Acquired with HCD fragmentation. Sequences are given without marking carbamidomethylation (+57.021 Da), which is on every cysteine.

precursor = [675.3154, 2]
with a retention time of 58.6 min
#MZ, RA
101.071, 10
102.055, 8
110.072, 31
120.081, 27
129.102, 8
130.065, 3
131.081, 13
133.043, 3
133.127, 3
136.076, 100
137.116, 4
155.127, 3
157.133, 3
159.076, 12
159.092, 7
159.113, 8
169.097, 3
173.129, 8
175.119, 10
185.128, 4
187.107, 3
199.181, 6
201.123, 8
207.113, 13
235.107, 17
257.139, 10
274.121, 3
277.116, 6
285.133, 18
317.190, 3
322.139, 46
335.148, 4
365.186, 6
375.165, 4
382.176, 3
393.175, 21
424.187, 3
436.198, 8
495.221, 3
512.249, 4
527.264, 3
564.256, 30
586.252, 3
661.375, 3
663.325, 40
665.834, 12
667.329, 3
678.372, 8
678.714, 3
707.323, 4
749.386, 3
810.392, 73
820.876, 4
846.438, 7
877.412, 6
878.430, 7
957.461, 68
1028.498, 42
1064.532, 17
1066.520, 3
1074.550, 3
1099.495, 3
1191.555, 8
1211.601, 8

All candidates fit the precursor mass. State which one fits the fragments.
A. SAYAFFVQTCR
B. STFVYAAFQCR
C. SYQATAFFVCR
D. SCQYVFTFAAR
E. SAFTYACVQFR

A.

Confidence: 0.90
Fragment ions: 101.071 is immonium Q | 120.081 is immonium F | 131.081 is a2 | 133.043 is immonium C(cam) | 136.076 is immonium Y | 159.076 is b2 | 175.119 is y1 | 207.113 is int AY-CO | 235.107 is int AY | 322.139 is b3 | 335.148 is y2 | 375.165 is b4-H2O | 382.176 is int YAF | 393.175 is b4 | 436.198 is y3 | 564.256 is y4 | 663.325 is y5 | 810.392 is y6 | 957.461 is y7 | 1028.498 is y8 | 1191.555 is y9